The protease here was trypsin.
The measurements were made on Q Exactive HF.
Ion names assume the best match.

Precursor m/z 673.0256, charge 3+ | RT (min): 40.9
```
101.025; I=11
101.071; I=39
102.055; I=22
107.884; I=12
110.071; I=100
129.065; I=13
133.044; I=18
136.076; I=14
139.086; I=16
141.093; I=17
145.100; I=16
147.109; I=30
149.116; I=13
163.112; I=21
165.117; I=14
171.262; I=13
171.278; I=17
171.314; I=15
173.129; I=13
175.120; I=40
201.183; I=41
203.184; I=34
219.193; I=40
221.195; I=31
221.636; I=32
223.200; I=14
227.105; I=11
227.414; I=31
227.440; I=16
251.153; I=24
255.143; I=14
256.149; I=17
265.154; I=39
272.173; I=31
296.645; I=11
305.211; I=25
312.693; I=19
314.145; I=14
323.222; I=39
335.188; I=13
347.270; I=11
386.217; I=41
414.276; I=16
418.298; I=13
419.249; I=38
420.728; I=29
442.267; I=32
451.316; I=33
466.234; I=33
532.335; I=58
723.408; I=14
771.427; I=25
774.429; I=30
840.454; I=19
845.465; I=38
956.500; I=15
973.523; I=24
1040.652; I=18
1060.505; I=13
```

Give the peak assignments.
y1+ +R (175.120), y2+ +P (272.173), y4+ +IF (532.335), y6+ +NQ (774.429), y7+ +A (845.465), y8+ +Q (973.523), b1+ +[iTRAQ8plex]-H (442.267), b1++ (221.636), b2++ +S (265.154), b4+ +LE (771.427), b4++ (386.217), b5++ +C[Carbamidomethyl] (466.234), y2-NH3+ (255.143), y8-NH3+ (956.500), b2-H2O++ (256.149), b3-H2O++ (312.693), a1+ (414.276), int QAN (314.145), immonium Q (101.071), immonium E (102.055), immonium H (110.071), immonium C(cam) (133.044), intact tag (305.211)

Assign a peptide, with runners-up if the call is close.
- [iTRAQ8plex]-HSLEC[Carbamidomethyl]IQANQIFPR - 99%

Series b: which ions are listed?
b1, b2, b4 and b5.